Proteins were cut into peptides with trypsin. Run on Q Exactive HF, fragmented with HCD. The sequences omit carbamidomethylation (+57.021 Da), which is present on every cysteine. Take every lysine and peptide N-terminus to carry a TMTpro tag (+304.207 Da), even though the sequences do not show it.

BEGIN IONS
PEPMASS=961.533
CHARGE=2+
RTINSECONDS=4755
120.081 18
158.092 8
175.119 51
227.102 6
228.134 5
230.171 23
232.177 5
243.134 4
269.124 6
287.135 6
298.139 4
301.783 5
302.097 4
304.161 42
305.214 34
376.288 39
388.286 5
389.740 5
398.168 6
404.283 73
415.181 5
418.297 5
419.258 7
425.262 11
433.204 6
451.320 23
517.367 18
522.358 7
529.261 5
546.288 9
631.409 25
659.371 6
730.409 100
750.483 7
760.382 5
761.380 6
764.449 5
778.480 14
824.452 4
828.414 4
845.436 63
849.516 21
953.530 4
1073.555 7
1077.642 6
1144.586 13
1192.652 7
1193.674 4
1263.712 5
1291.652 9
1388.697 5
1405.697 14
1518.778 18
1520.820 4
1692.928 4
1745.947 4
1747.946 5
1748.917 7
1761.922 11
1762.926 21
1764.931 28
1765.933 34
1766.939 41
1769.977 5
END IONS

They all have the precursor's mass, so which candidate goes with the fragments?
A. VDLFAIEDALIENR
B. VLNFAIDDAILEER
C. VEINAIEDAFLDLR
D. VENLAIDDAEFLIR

The answer is B. Ion types: b and y; matched: 4 for A, 19 for B, 5 for C and 5 for D.

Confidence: confident
Peaks accounted for: {"175.119": "y1", "304.161": "y2", "433.204": "y3", "546.288": "y4", "659.371": "y5", "730.409": "y6", "845.436": "y7", "1073.555": "y9", "1144.586": "y10", "1291.652": "y11", "1405.697": "y12", "1518.778": "y13", "404.283": "b1", "517.367": "b2", "631.409": "b3", "778.480": "b4", "849.516": "b5", "1192.652": "b8", "1747.946": "b13", "158.092": "y1-NH3", "287.135": "y2-NH3", "529.261": "y4-NH3", "828.414": "y7-NH3", "376.288": "a1", "750.483": "a4", "228.134": "internal LN", "243.134": "internal LE", "302.097": "internal DDA", "415.181": "internal AIDD", "120.081": "imm F", "305.214": "whole tag"}